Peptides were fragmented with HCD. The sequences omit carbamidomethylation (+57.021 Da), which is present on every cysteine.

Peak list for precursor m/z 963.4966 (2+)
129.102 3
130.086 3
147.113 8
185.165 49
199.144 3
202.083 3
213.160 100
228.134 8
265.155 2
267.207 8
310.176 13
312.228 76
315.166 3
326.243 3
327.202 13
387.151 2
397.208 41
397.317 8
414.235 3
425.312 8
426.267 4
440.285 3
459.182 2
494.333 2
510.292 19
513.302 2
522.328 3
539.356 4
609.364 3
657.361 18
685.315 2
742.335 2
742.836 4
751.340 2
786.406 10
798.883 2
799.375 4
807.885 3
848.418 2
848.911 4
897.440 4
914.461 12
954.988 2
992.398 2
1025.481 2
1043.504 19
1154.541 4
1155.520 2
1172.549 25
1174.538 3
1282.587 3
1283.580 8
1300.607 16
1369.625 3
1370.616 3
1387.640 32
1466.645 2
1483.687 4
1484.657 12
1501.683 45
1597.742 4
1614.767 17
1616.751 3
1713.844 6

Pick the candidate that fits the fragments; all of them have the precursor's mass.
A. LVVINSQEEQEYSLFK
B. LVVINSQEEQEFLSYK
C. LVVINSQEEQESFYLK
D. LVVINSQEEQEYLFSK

Choice B, LVVINSQEEQEFLSYK. The counts of b and y ions that match are 17 for A, 20 for B, 17 for C and 17 for D.

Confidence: 99%
Fragment matches: 129.102 (y1-H2O+), 130.086 (y1-NH3+), 147.113 (y1+), 185.165 (a2+), 199.144 (int. VV), 202.083 (int. NS), 213.160 (b2+), 228.134 (int. IN), 310.176 (y2+), 312.228 (b3+), 315.166 (int. INS), 327.202 (int. VIN), 387.151 (int. QEE), 397.208 (y3+), 397.317 (a4+), 414.235 (int. VINS), 425.312 (b4+), 459.182 (int. NSQE), 510.292 (y4+), 522.328 (b5-NH3+), 539.356 (b5+), 609.364 (b6-NH3+), 657.361 (y5+), 685.315 (y11-H2O++), 742.335 (y12-H2O++), 742.836 (y12-NH3++), 751.340 (y12++), 786.406 (y6+), 798.883 (y13-H2O++), 799.375 (y13-NH3++), 807.885 (y13++), 848.418 (y14-H2O++), 848.911 (y14-NH3++), 897.440 (y7-NH3+), 914.461 (y7+), 954.988 (p-NH3++), 1043.504 (y8+), 1154.541 (y9-H2O+), 1155.520 (y9-NH3+), 1172.549 (y9+), 1282.587 (y10-H2O+), 1283.580 (y10-NH3+), 1300.607 (y10+), 1369.625 (y11-H2O+), 1370.616 (y11-NH3+), 1387.640 (y11+), 1484.657 (y12-NH3+), 1501.683 (y12+), 1597.742 (y13-NH3+), 1614.767 (y13+), 1713.844 (y14+)